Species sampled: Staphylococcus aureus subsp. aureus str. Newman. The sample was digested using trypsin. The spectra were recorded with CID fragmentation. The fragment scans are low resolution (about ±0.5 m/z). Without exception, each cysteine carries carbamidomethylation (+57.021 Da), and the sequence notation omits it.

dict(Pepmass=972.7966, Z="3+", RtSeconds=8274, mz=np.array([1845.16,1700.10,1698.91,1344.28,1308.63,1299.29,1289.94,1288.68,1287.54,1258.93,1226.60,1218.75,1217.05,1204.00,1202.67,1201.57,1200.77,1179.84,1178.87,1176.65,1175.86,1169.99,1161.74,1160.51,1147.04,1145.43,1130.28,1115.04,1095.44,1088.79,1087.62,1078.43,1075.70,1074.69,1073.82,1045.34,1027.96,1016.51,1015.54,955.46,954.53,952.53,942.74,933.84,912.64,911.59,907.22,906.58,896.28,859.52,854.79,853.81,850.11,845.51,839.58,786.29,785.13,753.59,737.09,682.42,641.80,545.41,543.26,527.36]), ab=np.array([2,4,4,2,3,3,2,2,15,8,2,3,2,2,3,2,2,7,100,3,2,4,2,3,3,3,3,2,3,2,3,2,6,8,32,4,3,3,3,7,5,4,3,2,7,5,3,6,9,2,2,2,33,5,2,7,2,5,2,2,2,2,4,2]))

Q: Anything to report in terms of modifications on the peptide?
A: Affirmative: a heavy SILAC label on K24.

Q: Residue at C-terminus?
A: It is lysine (K).

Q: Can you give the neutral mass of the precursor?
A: The expression (m/z − 1.00728) × 3 evaluates to 2915.368 Da.

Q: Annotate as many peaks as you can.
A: 545.41 y4; 845.51 y6 +YH; 1698.91 y13; 850.11 y13^2; 906.58 y14^2 +I; 1045.34 y16^2 +NY; 1073.82 y17^2 +G; 1130.28 y18^2 +I; 1178.87 y19^2 +P; 1258.93 y20^2 +C; 1287.54 y21^2 +G; 896.28 y22^3 +I; 1218.75 b11; 543.26 b5-18; 1087.62 b10-18; 1088.79 b10-18 13C; 1700.10 y13 13C

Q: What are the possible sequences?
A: ETIGCPIGNYIPEWNDLVYHQDFK(+8) (0.99)

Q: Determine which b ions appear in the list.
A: b11.

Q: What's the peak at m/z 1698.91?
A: m/z 1698.91 is y13: the last 13 residues (PEWNDLVYHQDFK), charge 1+.

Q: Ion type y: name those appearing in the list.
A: y4, y6, y13, y14, y16, y17, y18, y19, y20, y21 and y22.

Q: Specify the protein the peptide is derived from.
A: Glutamate synthase, small subunit (gltD, A0A0H3K6D0), residues 63 to 86.